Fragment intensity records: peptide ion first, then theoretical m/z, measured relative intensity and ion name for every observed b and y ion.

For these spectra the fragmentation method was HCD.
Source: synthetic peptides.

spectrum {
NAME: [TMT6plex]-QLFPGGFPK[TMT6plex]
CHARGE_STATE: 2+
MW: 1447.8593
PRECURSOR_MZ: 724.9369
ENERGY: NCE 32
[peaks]
358.229 , 42 <b1+> / 376.276 , 4 <y1+>
416.250 , 3 <y6++> / 471.313 , 54 <b2+>
473.328 , 59 <y2+> / 489.784 , 1 <y7++>
618.381 , 76 <b3+> / 620.397 , 5 <y3+>
677.418 , 6 <y4+> / 715.434 , 1 <b4+>
734.440 , 8 <y5+> / 772.456 , 3 <b5+>
829.477 , 7 <b6+> / 831.493 , 100 <y6+>
976.545 , 17 <b7+> / 978.561 , 24 <y7+>
1091.645 , 15 <y8+>
}

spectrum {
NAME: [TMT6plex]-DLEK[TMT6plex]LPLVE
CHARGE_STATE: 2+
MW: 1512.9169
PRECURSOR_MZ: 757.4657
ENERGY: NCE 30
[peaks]
148.060 , 1 <y1+> / 247.129 , 6 <y2+>
345.197 , 16 <b1+> / 457.266 , 17 <y4+>
458.281 , 8 <b2+> / 472.794 , 19 <b4++>
528.829 , 6 <y7++> / 529.337 , 79 <b5++>
570.350 , 2 <y5+> / 577.863 , 17 <b6++>
587.324 , 8 <b3+> / 634.405 , 100 <b7++>
683.939 , 95 <b8++> / 927.608 , 3 <y6+>
944.582 , 3 <b4+> / 1056.650 , 2 <y7+>
1057.666 , 8 <b5+> / 1169.734 , 2 <y8+>
}

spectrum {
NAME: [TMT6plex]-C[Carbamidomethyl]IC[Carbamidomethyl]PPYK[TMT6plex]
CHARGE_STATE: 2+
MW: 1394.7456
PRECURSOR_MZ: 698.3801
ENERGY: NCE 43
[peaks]
367.226 , 3 <y4++> / 376.276 , 37 <y1+>
390.201 , 100 <b1+> / 503.285 , 26 <b2+>
539.339 , 11 <y2+> / 636.392 , 33 <y3+>
663.316 , 24 <b3+> / 733.445 , 49 <y4+>
760.368 , 2 <b4+> / 893.475 , 5 <y5+>
}

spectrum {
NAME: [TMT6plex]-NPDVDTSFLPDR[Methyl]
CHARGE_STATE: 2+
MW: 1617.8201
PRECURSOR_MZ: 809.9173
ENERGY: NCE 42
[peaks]
189.135 , 100 <y1+> / 304.162 , 3 <y2+>
344.213 , 78 <b1+> / 401.214 , 17 <y3+>
441.266 , 5 <b2+> / 514.298 , 7 <y4+>
556.293 , 40 <b3+> / 655.361 , 10 <b4+>
661.367 , 4 <y5+> / 748.399 , 5 <y6+>
770.388 , 21 <b5+> / 849.446 , 27 <y7+>
871.436 , 5 <b6+> / 958.468 , 11 <b7+>
964.473 , 5 <y8+> / 1063.542 , 11 <y9+>
1178.569 , 2 <y10+> / 1218.620 , 1 <b9+>
1275.622 , 9 <y11+>
}

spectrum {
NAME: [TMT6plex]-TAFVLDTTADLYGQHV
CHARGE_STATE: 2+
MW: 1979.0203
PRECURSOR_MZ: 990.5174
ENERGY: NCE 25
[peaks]
255.145 , 100 <y2+> / 331.218 , 10 <b1+>
383.204 , 8 <y3+> / 402.255 , 17 <b2+>
440.225 , 40 <y4+> / 549.323 , 17 <b3+>
603.289 , 20 <y5+> / 648.392 , 25 <b4+>
716.373 , 32 <y6+> / 761.476 , 19 <b5+>
831.400 , 7 <y7+> / 876.503 , 37 <b6+>
902.437 , 5 <y8+> / 931.978 , 55 <b15++>
977.551 , 9 <b7+> / 1003.484 , 4 <y9+>
1078.598 , 5 <b8+> / 1104.532 , 15 <y10+>
1149.635 , 5 <b9+> / 1219.559 , 5 <y11+>
1264.662 , 30 <b10+> / 1332.643 , 6 <y12+>
1377.746 , 14 <b11+> / 1431.711 , 2 <y13+>
1540.810 , 9 <b12+> / 1578.780 , 2 <y14+>
1597.831 , 4 <b13+> / 1725.890 , 10 <b14+>
}

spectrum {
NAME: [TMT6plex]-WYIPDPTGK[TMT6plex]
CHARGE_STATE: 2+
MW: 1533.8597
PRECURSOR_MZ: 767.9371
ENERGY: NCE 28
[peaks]
376.276 , 3 <y1+> / 416.250 , 21 <b1+>
422.242 , 2 <y6++> / 433.297 , 5 <y2+>
534.345 , 1 <y3+> / 579.313 , 33 <b2+>
631.398 , 100 <y4+> / 692.397 , 59 <b3+>
746.425 , 6 <y5+> / 843.477 , 58 <y6+>
904.477 , 46 <b5+> / 956.561 , 6 <y7+>
1119.625 , 5 <y8+>
}

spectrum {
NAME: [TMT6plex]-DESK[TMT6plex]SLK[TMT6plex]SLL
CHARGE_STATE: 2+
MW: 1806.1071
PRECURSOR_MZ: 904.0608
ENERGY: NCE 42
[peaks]
345.197 , 100 <b1+> / 445.300 , 12 <y6++>
474.240 , 47 <b2+> / 503.284 , 10 <b5++>
559.827 , 8 <b6++> / 561.272 , 26 <b3+>
623.929 , 5 <y7++> / 667.445 , 15 <y8++>
689.476 , 51 <y4+> / 731.966 , 29 <y9++>
738.455 , 57 <b7++> / 781.971 , 36 <b8++>
802.560 , 21 <y5+> / 838.513 , 12 <b9++>
889.592 , 35 <y6+> / 918.530 , 41 <b4+>
1005.562 , 45 <b5+> / 1118.646 , 26 <b6+>
1333.882 , 9 <y8+> / 1462.925 , 10 <y9+>
}

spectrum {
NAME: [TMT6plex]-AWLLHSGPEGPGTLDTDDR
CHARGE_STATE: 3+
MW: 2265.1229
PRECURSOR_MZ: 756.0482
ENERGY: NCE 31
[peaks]
175.119 , 26 <y1+> / 290.146 , 55 <y2+>
301.207 , 8 <b1+> / 405.173 , 2 <y3+>
425.760 , 37 <b5++> / 469.276 , 30 <b6++>
487.287 , 15 <b2+> / 495.230 , 6 <y9++>
497.787 , 21 <b7++> / 506.221 , 29 <y4+>
523.741 , 4 <y10++> / 546.314 , 10 <b8++>
600.371 , 49 <b3+> / 610.835 , 29 <b9++>
621.247 , 10 <y5+> / 636.789 , 17 <y12++>
639.346 , 29 <b10++> / 665.299 , 6 <y13++>
687.872 , 2 <b11++> / 708.815 , 4 <y14++>
713.455 , 100 <b4+> / 716.383 , 6 <b12++>
734.332 , 9 <y6+> / 766.907 , 5 <b13++>
777.345 , 11 <y15++> / 833.887 , 1 <y16++>
835.379 , 7 <y7+> / 850.514 , 22 <b5+>
880.962 , 11 <b15++> / 892.401 , 9 <y8+>
937.546 , 11 <b6+> / 988.999 , 12 <b17++>
989.453 , 50 <y9+> / 994.567 , 10 <b7+>
1046.475 , 48 <y10+> / 1175.517 , 8 <y11+>
1220.662 , 3 <b9+> / 1272.570 , 18 <y12+>
1277.684 , 3 <b10+> / 1329.592 , 22 <y13+>
1416.624 , 22 <y14+> / 1553.683 , 2 <y15+>
}

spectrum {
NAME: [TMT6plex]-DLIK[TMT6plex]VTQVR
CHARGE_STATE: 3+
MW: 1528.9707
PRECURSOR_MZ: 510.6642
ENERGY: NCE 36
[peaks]
175.119 , 84 <y1+> / 274.187 , 9 <y2+>
345.197 , 43 <b1+> / 402.246 , 5 <y3+>
458.281 , 38 <b2+> / 464.815 , 100 <b4++>
480.314 , 15 <y6++> / 503.294 , 15 <y4+>
514.349 , 59 <b5++> / 536.856 , 21 <y7++>
564.873 , 58 <b6++> / 571.365 , 27 <b3+>
593.398 , 86 <y8++> / 602.362 , 23 <y5+>
628.903 , 86 <b7++> / 678.437 , 51 <b8++>
959.620 , 9 <y6+>
}

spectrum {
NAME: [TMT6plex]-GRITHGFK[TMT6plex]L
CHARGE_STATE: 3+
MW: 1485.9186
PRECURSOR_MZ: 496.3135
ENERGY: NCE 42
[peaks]
132.102 , 7 <y1+> / 222.150 , 34 <b2++>
287.192 , 8 <b1+> / 329.216 , 5 <b4++>
397.745 , 7 <b5++> / 415.758 , 18 <y5++>
426.256 , 61 <b6++> / 443.293 , 21 <b2+>
466.282 , 4 <y6++> / 489.360 , 43 <y2+>
499.790 , 16 <b7++> / 636.428 , 31 <y3+>
693.450 , 100 <y4+> / 794.483 , 5 <b5+>
830.509 , 18 <y5+> / 851.505 , 5 <b6+>
931.556 , 7 <y6+> / 998.573 , 13 <b7+>
}

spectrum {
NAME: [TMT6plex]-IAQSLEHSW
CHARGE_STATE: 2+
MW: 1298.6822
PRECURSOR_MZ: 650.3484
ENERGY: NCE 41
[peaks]
205.097 , 10 <y1+> / 292.129 , 7 <y2+>
343.254 , 32 <b1+> / 414.291 , 27 <b2+>
429.188 , 6 <y3+> / 504.787 , 8 <b7++>
542.350 , 48 <b3+> / 548.303 , 4 <b8++>
629.382 , 100 <b4+> / 742.466 , 50 <b5+>
871.509 , 72 <b6+> / 1008.568 , 1 <b7+>
}